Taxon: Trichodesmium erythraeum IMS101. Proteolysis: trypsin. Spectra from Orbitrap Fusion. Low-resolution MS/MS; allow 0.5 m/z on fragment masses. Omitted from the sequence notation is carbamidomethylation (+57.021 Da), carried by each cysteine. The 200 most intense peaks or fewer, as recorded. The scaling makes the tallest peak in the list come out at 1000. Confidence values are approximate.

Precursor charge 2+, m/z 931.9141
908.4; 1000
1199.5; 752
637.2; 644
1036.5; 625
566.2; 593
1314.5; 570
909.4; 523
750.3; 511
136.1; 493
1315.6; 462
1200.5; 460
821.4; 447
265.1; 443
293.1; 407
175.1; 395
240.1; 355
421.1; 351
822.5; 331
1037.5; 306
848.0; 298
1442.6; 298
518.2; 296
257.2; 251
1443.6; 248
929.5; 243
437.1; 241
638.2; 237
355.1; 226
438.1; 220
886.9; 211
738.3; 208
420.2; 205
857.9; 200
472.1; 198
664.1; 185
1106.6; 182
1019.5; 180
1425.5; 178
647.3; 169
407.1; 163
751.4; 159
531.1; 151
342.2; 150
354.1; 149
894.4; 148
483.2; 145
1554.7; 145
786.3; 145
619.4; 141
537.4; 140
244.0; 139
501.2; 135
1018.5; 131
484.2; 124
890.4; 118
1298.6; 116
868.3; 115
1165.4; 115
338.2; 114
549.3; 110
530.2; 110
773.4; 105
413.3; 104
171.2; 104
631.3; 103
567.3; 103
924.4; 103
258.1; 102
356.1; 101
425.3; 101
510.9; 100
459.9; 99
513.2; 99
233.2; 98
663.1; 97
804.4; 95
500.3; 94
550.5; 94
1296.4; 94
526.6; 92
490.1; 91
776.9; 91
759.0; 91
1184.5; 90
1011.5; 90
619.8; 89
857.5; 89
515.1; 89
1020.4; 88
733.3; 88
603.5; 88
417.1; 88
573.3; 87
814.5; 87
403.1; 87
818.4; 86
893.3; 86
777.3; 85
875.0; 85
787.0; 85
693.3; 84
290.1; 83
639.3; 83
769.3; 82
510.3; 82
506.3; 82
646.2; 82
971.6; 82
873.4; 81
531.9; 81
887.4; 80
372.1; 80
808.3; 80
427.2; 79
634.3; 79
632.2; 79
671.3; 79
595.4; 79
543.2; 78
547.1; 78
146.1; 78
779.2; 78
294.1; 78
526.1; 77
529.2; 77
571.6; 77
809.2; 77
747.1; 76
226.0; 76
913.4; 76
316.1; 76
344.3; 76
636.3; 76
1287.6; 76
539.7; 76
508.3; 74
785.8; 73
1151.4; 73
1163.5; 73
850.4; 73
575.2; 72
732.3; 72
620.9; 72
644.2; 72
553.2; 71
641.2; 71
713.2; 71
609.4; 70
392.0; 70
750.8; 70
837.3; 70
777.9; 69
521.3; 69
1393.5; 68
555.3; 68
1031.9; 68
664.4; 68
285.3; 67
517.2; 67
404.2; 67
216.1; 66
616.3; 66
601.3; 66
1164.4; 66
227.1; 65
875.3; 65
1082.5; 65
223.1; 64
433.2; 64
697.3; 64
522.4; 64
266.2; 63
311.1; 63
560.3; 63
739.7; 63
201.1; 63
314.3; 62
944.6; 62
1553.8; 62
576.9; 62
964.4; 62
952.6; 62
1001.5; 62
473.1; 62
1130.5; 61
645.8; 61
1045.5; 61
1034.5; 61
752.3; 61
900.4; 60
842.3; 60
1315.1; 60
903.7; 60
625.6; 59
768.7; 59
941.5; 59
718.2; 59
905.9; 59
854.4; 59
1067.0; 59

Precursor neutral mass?
1861.814 Da [(m/z − 1.00728) × 2].

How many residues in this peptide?
15 residues.

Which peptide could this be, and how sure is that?
1. YEQQDYQSALAEFDR, probability 99%

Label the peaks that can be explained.
175.1: y1
290.1: y2
437.1: y3
566.2: y4
637.2: y5
750.3: y6
821.4: y7
908.4: y8
1036.5: y9
1199.5: y10
1314.5: y11
1442.6: y12
785.8: y13²⁺
850.4: y14²⁺
293.1: b2
421.1: b3
549.3: b4
664.1: b5
420.2: y3-NH3
732.3: y6-H2O
733.3: y6-NH3
804.4: y7-NH3
890.4: y8-H2O
1019.5: y9-NH3
403.1: b3-H2O
531.1: b4-H2O
646.2: b5-H2O
265.1: a2
521.3: a4
636.3: a5
567.3: y4 13C
638.2: y5 13C
909.4: y8 13C
1020.4: y9-NH3 13C
1037.5: y9 13C
1200.5: y10 13C
1443.6: y12 13C

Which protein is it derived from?
1-deoxy-D-xylulose 5-phosphate reductoisomerase (dxr, Q119E5), residues 447 to 461.

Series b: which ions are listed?
b2, b3, b4 and b5.

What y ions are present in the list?
y1, y2, y3, y4, y5, y6, y7, y8, y9, y10, y11, y12, y13 and y14.

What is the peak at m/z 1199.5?
At m/z 1199.5: y10, corresponding to the last 10 residues (YQSALAEFDR), charge 1+.